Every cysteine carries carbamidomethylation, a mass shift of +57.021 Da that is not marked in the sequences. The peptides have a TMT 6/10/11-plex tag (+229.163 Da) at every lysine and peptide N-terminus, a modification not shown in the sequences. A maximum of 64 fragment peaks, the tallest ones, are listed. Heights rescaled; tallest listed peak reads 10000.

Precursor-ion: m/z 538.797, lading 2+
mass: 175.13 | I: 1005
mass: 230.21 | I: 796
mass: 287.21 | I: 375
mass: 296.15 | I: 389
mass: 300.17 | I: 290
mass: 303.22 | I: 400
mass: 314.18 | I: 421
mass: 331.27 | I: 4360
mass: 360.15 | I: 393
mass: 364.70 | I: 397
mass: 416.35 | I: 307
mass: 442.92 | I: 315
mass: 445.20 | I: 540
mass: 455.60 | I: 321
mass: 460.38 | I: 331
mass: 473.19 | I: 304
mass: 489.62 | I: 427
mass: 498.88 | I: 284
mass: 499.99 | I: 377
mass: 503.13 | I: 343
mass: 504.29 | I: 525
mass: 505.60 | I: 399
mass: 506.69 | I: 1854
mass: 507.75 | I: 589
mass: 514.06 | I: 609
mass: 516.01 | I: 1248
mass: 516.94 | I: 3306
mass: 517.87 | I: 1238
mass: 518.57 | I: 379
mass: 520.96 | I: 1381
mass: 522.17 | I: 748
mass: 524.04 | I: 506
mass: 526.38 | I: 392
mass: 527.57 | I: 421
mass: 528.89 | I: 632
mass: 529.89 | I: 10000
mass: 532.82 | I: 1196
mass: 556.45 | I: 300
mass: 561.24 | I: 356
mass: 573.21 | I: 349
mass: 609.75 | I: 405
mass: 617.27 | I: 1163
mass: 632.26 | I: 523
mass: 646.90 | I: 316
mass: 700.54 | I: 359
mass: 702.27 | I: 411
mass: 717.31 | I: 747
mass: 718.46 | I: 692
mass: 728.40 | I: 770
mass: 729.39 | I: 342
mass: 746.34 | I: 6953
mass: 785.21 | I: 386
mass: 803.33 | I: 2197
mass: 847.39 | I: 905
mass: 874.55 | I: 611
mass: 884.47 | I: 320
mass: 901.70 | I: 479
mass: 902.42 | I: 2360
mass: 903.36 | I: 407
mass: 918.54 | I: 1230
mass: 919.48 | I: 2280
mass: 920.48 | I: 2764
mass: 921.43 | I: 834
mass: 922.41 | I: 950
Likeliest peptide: TNATEGVR
Certainty: 0.99
Competing matches: none
Modified residues: only the fixed ones
Theoretical neutral mass: 1075.5825 Da
Cleavages seen: 6 of 7
Protein: Aminopeptidase-like 1 (Npepl1, A0A8I5Y6D5)
Location: 172-179
Species: Rattus norvegicus
Peptide ends: one end was not made by the enzyme
Residues the ladder does not order: E5-G6
Annotation:
mass: 175.13 | I: 1005 | label: y1
mass: 230.21 | I: 796 | label: ?
mass: 287.21 | I: 375 | label: ?
mass: 296.15 | I: 389 | label: ?
mass: 300.17 | I: 290 | label: ?
mass: 303.22 | I: 400 | label: a1
mass: 314.18 | I: 421 | label: y3-NH3
mass: 331.27 | I: 4360 | label: y3 or b1
mass: 360.15 | I: 393 | label: ?
mass: 364.70 | I: 397 | label: ?
mass: 416.35 | I: 307 | label: ?
mass: 442.92 | I: 315 | label: ?
mass: 445.20 | I: 540 | label: b2
mass: 455.60 | I: 321 | label: ?
mass: 460.38 | I: 331 | label: ?
mass: 473.19 | I: 304 | label: ?
mass: 489.62 | I: 427 | label: ?
mass: 498.88 | I: 284 | label: ?
mass: 499.99 | I: 377 | label: ?
mass: 503.13 | I: 343 | label: ?
mass: 504.29 | I: 525 | label: ?
mass: 505.60 | I: 399 | label: ?
mass: 506.69 | I: 1854 | label: ?
mass: 507.75 | I: 589 | label: ?
mass: 514.06 | I: 609 | label: ?
mass: 516.01 | I: 1248 | label: ?
mass: 516.94 | I: 3306 | label: ?
mass: 517.87 | I: 1238 | label: ?
mass: 518.57 | I: 379 | label: ?
mass: 520.96 | I: 1381 | label: ?
mass: 522.17 | I: 748 | label: ?
mass: 524.04 | I: 506 | label: ?
mass: 526.38 | I: 392 | label: ?
mass: 527.57 | I: 421 | label: ?
mass: 528.89 | I: 632 | label: ?
mass: 529.89 | I: 10000 | label: precursor-H2O²⁺
mass: 532.82 | I: 1196 | label: ?
mass: 556.45 | I: 300 | label: ?
mass: 561.24 | I: 356 | label: y5
mass: 573.21 | I: 349 | label: ?
mass: 609.75 | I: 405 | label: ?
mass: 617.27 | I: 1163 | label: b4
mass: 632.26 | I: 523 | label: y6
mass: 646.90 | I: 316 | label: ?
mass: 700.54 | I: 359 | label: ?
mass: 702.27 | I: 411 | label: ?
mass: 717.31 | I: 747 | label: ?
mass: 718.46 | I: 692 | label: ?
mass: 728.40 | I: 770 | label: ?
mass: 729.39 | I: 342 | label: ?
mass: 746.34 | I: 6953 | label: y7
mass: 785.21 | I: 386 | label: ?
mass: 803.33 | I: 2197 | label: b6
mass: 847.39 | I: 905 | label: ?
mass: 874.55 | I: 611 | label: ?
mass: 884.47 | I: 320 | label: b7-H2O
mass: 901.70 | I: 479 | label: ?
mass: 902.42 | I: 2360 | label: b7
mass: 903.36 | I: 407 | label: b7+i
mass: 918.54 | I: 1230 | label: ?
mass: 919.48 | I: 2280 | label: ?
mass: 920.48 | I: 2764 | label: ?
mass: 921.43 | I: 834 | label: ?
mass: 922.41 | I: 950 | label: ?

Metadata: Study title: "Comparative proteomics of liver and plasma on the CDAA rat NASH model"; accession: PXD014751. organism=Rattus norvegicus. Conditions of this sample: strain: Han Wistar (RjHan:WI); time: 12 weeks on diet; diet: CDAA and CSAA animals mixed in one TMT plex. Digestion enzyme: trypsin. Spectra were acquired by CID fragmentation; the instrument was Orbitrap Fusion Lumos. Fragment masses are of low resolution, good to about 0.5 m/z.